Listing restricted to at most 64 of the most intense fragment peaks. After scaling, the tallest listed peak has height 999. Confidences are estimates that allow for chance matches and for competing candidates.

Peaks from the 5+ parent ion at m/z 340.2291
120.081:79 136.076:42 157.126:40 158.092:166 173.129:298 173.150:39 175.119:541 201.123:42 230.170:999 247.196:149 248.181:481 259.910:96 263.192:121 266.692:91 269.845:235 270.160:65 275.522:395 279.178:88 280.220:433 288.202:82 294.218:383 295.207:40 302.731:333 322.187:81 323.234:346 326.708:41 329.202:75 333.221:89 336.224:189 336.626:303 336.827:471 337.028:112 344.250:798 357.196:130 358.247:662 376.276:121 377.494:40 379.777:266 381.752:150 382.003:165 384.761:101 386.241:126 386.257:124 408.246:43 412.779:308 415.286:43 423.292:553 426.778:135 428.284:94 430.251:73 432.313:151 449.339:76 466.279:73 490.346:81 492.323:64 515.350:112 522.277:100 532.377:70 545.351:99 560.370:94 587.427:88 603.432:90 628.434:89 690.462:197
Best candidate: [TMT6plex]-K[TMT6plex]QHSLLK[TMT6plex]R
Certainty: secure
Competing matches: none in contention
Mods: a TMT 6/10/11-plex tag on the N-terminus, a TMT 6/10/11-plex tag on K1 and a TMT 6/10/11-plex tag on K7 | Molecular formula: C68[13C]12H140N19[15N]3O17 | Theoretical neutral mass: 1696.1080 Da | Precursor error: +0.6 ppm | Bond coverage: 7 of 7 | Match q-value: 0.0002 | Species: Homo sapiens | Precursor neutral mass: 1696.109 Da | Order not fixed by the main ion series: none
Peak labels: [(158.09, "y1-NH3+"), (175.12, "y1+"), (230.17, "cleaved tag"), (266.69, "y2++"), (294.22, "b1++"), (323.23, "y3++"), (336.63, "parent-H2O^5"), (336.83, "parent-NH3^5"), (337.03, "parent-NH3^5 iso1"), (358.25, "b2++"), (379.78, "y4++"), (423.29, "y5++"), (426.78, "b3++"), (515.35, "y2-NH3+"), (532.38, "y2+"), (587.43, "b1+"), (628.43, "y3-NH3+")]

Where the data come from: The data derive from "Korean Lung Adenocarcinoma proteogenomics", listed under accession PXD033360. Species sampled: Homo sapiens. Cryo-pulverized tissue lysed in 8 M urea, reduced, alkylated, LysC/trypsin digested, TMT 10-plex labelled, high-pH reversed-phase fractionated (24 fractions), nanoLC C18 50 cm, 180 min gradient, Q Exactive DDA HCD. Sample details: material: lung tissue; clinical group: never-smoker lung adenocarcinoma without EGFR or ALK alteration; extract: tryptic peptides, high-pH reversed-phase fraction, global proteome; fraction: 4. Proteolysis was carried out with trypsin. Fragmentation by HCD; spectra measured on Q Exactive.